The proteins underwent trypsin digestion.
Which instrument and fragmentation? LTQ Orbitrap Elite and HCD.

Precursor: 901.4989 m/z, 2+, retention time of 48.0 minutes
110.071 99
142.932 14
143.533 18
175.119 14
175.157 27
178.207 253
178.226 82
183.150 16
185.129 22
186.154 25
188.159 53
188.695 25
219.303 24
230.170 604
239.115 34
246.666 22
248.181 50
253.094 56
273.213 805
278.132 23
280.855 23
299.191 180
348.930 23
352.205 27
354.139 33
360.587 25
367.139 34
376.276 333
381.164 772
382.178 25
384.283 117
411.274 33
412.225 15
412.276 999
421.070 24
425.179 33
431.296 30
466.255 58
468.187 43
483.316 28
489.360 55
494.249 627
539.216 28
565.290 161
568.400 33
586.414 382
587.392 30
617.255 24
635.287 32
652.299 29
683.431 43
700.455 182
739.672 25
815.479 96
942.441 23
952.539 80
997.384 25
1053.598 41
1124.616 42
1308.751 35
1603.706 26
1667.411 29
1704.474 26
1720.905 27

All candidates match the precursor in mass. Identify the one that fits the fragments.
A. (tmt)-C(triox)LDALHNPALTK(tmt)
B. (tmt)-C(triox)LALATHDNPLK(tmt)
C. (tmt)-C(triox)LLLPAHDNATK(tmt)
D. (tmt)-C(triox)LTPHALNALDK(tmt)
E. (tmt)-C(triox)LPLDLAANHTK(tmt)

Result: B, (tmt)-C(triox)LALATHDNPLK(tmt). Matched b and y ions: 4 for A, 12 for B, 4 for C, 4 for D and 4 for E.

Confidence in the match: 90%
Peak assignments:
imm. H: 110.071
LA internal: 185.129
cleaved tag: 230.170
TH internal: 239.115
HD internal: 253.094
THD internal: 354.139
HDN internal: 367.139
y(1): 376.276
b(1): 381.164
ATHD internal: 425.179
a(2): 466.255
THDN internal: 468.187
y(2): 489.360
b(2): 494.249
b(3): 565.290
y(3)-H2O: 568.400
y(3): 586.414
y(4)-NH3: 683.431
y(4): 700.455
y(5): 815.479
y(6): 952.539
y(7): 1053.598
y(8): 1124.616
y(10): 1308.751